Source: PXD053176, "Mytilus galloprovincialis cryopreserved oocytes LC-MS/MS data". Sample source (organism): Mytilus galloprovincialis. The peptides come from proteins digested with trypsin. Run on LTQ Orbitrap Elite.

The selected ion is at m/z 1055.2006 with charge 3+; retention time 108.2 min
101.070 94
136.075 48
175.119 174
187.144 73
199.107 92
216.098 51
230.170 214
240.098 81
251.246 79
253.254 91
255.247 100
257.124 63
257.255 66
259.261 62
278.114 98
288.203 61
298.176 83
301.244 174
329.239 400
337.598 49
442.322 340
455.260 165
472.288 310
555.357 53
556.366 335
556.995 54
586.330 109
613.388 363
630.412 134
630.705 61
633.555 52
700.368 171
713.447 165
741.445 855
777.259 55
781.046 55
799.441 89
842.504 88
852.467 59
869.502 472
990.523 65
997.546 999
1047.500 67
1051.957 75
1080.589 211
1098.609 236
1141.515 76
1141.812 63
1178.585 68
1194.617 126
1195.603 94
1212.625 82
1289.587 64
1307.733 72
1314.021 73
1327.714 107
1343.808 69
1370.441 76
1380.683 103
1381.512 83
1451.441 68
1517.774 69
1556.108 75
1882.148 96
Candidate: (tmt)-VINGQQQTIDSSSSNYNTPTVNNPSLR
Probability correct: 0.99
Alternatives: n/a
Mods: a TMT 6/10/11-plex tag on the N-terminus
Formula: C129[13C]4H216N39[15N]O49
Mass error: +1.7 ppm
Share of listed intensity explained: 62%
Bond coverage: 14 of 26
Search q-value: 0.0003
Neutral mass: 3162.580 Da
Stretches of unproven order: Q7-T8, I9-Y16, N17-T20, P24-S25
Fragment assignments:
101.070 94 Imm-Q
136.075 48 Imm-Y
175.119 174 y1
187.144 73 ?
199.107 92 int TP
216.098 51 int NT
230.170 214 intact tag
240.098 81 ?
251.246 79 ?
253.254 91 ?
255.247 100 ?
257.124 63 int QQ
257.255 66 ?
259.261 62 ?
278.114 98 int NY
288.203 61 y2
298.176 83 int PTV
301.244 174 a1
329.239 400 b1
337.598 49 ?
442.322 340 b2
455.260 165 y4-NH3
472.288 310 y4
555.357 53 ?
556.366 335 b3
556.995 54 ?
586.330 109 y5
613.388 363 b4
630.412 134 ?
630.705 61 ?
633.555 52 ?
700.368 171 y6
713.447 165 a5
741.445 855 b5
777.259 55 ?
781.046 55 ?
799.441 89 y7
842.504 88 ?
852.467 59 b6-NH3
869.502 472 b6
990.523 65 ?
997.546 999 ?
1047.500 67 ?
1051.957 75 ?
1080.589 211 b8-H2O
1098.609 236 b8
1141.515 76 ?
1141.812 63 ?
1178.585 68 ?
1194.617 126 y11-H2O
1195.603 94 y11-NH3
1212.625 82 y11
1289.587 64 ?
1307.733 72 ?
1314.021 73 ?
1327.714 107 ?
1343.808 69 ?
1370.441 76 ?
1380.683 103 ?
1381.512 83 ?
1451.441 68 ?
1517.774 69 ?
1556.108 75 ?
1882.148 96 ?